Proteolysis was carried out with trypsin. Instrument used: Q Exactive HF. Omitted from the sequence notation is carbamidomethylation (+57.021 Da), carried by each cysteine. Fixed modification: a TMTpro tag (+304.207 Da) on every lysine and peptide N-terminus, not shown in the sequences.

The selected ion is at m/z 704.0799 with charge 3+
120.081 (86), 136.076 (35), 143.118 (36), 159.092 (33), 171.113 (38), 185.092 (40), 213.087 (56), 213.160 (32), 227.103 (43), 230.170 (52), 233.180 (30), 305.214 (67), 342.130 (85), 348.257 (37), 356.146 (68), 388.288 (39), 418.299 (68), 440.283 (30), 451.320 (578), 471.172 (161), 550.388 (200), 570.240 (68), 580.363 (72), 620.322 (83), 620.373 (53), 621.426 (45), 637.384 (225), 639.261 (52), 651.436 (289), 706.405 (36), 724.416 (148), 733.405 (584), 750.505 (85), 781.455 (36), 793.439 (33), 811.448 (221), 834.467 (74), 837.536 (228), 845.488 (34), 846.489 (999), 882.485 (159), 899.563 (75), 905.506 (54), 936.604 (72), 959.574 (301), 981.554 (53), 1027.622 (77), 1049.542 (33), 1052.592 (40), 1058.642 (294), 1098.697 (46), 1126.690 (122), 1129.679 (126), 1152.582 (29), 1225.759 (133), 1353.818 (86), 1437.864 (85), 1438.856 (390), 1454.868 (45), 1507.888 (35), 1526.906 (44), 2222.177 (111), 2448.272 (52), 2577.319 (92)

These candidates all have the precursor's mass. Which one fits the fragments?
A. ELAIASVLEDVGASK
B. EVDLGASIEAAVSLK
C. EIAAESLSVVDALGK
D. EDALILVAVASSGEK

Choose D, EDALILVAVASSGEK. Matching the b and y ions to the spectrum gives 1 for A, 3 for B, 3 for C and 14 for D.

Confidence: 99%
What each peak is: 451.320 (y1) | 580.363 (y2) | 637.384 (y3) | 724.416 (y4) | 811.448 (y5) | 882.485 (y6) | 981.554 (y7) | 1052.592 (y8) | 620.322 (b3) | 733.405 (b4) | 846.489 (b5) | 959.574 (b6) | 1058.642 (b7) | 1129.679 (b8) | 706.405 (y4-H2O) | 793.439 (y5-H2O) | 143.118 (internal-VA-CO) | 171.113 (internal-VA) | 213.160 (internal-LV) | 305.214 (whole tag)